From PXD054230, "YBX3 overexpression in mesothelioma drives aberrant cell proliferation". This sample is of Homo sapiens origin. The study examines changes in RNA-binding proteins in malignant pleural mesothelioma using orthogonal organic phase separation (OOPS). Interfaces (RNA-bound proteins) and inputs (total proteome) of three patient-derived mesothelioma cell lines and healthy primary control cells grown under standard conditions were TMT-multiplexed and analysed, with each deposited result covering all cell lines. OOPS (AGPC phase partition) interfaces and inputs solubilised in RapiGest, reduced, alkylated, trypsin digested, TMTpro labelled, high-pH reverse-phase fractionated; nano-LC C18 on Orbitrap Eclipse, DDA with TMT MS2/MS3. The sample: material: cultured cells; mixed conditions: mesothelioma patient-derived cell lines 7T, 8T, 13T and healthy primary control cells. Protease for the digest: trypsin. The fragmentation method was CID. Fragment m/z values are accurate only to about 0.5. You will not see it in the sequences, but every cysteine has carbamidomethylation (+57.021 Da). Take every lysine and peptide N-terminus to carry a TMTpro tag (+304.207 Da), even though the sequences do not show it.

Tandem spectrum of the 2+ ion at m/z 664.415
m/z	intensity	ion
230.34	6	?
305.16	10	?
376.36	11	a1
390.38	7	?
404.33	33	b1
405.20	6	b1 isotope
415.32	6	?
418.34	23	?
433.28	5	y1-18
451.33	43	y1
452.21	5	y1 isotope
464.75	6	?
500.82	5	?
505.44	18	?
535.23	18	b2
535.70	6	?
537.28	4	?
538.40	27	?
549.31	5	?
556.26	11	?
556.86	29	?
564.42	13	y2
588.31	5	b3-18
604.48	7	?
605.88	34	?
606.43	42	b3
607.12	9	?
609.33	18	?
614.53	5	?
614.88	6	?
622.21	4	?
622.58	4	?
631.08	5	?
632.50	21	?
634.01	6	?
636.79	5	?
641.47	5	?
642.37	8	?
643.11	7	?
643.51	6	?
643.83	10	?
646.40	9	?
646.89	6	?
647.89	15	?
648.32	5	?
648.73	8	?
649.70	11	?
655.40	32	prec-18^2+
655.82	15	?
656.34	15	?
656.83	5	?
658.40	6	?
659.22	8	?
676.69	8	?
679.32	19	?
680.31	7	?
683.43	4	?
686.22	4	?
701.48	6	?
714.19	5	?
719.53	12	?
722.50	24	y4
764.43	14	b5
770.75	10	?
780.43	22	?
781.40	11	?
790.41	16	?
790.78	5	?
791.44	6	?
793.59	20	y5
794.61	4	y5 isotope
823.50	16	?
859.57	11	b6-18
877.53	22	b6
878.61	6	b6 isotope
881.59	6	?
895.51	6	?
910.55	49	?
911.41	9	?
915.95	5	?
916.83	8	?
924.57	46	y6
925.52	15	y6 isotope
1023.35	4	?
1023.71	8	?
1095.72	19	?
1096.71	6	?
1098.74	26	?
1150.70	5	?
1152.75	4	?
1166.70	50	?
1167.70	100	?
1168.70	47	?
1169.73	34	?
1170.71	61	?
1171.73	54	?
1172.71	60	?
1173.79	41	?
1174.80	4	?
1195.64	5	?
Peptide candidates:
1) VMAGTLK (very likely, 90%)
Elemental formula: C47[13C]14H108N10[15N]4O15S | Calculated mass: 1326.8190 Da | Cleavages seen: 5 of 6 | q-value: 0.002 | From protein: Pescadillo homolog (PES1, O00541) | Position in protein: 511-517 | Stretches of unproven order: G4-T5